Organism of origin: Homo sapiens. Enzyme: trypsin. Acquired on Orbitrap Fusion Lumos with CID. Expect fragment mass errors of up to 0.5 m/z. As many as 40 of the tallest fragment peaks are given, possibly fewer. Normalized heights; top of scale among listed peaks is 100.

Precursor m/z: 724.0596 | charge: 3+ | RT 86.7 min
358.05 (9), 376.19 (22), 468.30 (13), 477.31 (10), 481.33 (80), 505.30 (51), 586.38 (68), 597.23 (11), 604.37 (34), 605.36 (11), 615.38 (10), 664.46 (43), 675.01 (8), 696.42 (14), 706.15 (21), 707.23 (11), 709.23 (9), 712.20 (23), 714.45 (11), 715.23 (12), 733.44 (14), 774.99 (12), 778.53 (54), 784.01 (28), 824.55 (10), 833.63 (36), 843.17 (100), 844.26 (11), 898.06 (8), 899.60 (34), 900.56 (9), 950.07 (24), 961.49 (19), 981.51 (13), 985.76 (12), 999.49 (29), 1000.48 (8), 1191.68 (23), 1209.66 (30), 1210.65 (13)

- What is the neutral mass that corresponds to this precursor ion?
  2169.157 Da, which is the difference m/z − 1.00728 multiplied by 3.

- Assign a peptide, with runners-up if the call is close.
  EAATLEVERPLPMEVEK(tmt)
Match confidence: 99%

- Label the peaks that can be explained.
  {"376.19": "y1", "505.30": "y2", "604.37": "y3", "733.44": "y4", "961.49": "y6", "481.33": "y6^2+", "586.38": "y8^2+", "664.46": "y9^2+", "778.53": "y11^2+", "843.17": "y12^2+", "899.60": "y13^2+", "950.07": "y14^2+", "985.76": "y15^2+", "615.38": "b6", "714.45": "b7", "999.49": "b9", "1209.66": "b11", "784.01": "b14^2+", "833.63": "b15^2+", "898.06": "b16^2+", "675.01": "y16-18^3+", "468.30": "b5-18", "597.23": "b6-18", "696.42": "b7-18", "981.51": "b9-18", "774.99": "b14-18^2+", "824.55": "b15-18^2+", "1000.48": "b9 isotope", "1210.65": "b11 isotope"}

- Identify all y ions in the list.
  y1, y2, y3, y4, y6, y8, y9, y11, y12, y13, y14 and y15.

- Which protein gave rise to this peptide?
  Hepatoma-derived growth factor (HDGF, P51858), residues 181 to 197.

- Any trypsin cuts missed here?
  No.